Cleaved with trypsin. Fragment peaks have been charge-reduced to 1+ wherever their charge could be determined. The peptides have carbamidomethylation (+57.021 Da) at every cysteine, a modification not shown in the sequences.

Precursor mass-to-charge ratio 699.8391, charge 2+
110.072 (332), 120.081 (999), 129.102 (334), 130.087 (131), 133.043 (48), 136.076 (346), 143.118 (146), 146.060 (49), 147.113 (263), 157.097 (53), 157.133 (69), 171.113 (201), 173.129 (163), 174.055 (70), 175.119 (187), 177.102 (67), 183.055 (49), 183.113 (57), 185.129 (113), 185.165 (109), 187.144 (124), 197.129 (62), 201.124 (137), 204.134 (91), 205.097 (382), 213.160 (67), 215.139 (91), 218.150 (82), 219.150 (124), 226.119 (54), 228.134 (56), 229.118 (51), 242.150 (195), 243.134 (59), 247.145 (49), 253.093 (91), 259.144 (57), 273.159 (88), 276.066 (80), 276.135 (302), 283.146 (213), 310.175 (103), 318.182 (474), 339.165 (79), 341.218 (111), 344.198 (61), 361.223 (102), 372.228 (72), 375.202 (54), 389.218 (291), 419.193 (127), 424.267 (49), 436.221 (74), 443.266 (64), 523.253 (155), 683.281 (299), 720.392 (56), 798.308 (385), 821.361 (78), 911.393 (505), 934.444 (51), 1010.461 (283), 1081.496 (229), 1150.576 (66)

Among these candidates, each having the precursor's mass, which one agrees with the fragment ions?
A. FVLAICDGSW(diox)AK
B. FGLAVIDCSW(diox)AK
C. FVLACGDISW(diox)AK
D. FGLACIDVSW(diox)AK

B - FGLAVIDCSW(diox)AK. Matched b and y ions: 5 for A, 12 for B, 5 for C and 9 for D.

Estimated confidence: probable
Labelled peaks: 120.081 is imm(F); 129.102 is y1-H2O; 130.087 is y1-NH3; 133.043 is imm(C(cam)); 143.118 is GL-CO internal; 147.113 is y1; 157.133 is LA-CO internal; 171.113 is GL internal; 177.102 is a2; 185.129 is LA internal; 185.165 is VI-CO internal; 201.124 is y2-NH3; 205.097 is b2; 213.160 is VI internal; 218.150 is y2; 229.118 is ID internal; 242.150 is GLA internal; 276.066 is DC internal; 318.182 is b3; 341.218 is GLAV internal; 361.223 is a4; 389.218 is b4; 419.193 is y3-NH3; 436.221 is y3; 523.253 is y4; 683.281 is y5; 798.308 is y6; 911.393 is y7; 1010.461 is y8; 1081.496 is y9